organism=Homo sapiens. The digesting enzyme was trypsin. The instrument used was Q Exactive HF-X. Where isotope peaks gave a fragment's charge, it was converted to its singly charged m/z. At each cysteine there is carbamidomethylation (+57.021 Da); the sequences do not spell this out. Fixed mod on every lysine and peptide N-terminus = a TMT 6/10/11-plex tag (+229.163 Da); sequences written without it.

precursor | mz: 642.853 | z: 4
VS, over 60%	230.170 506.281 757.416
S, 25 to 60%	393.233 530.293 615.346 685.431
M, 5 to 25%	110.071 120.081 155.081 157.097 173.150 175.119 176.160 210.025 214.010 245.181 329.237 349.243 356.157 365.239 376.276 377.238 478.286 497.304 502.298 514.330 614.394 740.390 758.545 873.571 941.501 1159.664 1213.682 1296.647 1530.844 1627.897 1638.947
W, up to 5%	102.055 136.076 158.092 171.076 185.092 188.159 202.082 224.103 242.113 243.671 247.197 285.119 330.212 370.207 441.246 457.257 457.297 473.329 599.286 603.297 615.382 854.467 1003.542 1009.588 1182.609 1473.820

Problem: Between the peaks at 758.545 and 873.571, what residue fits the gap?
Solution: The gap comes to 115.026. The residue that fits is aspartate (D), residue mass 115.027.

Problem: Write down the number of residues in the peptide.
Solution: 20 residues long.

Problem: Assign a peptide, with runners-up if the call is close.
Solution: RQQDPSPGSNLGGGDDLKLR 99%

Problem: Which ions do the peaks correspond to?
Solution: y(1) = 175.119; y(4) = 758.545; y(5) = 873.571; y(9) = 1159.664; y(12) = 1473.820; y(13) = 1530.844; y(14) = 1627.897; b(2) = 514.330; b(4) = 757.416; b(5) = 854.467; b(6) = 941.501; b(9) = 1182.609; b(10) = 1296.647; y(1)-NH3 = 158.092; b(2)-NH3 = 497.304; b(4)-NH3 = 740.390; b(4)-H2O++ = 370.207; a(3) = 614.394; int SPG-H2O = 224.103; int SPG = 242.113; int PGSN = 356.157; intact tag = 230.170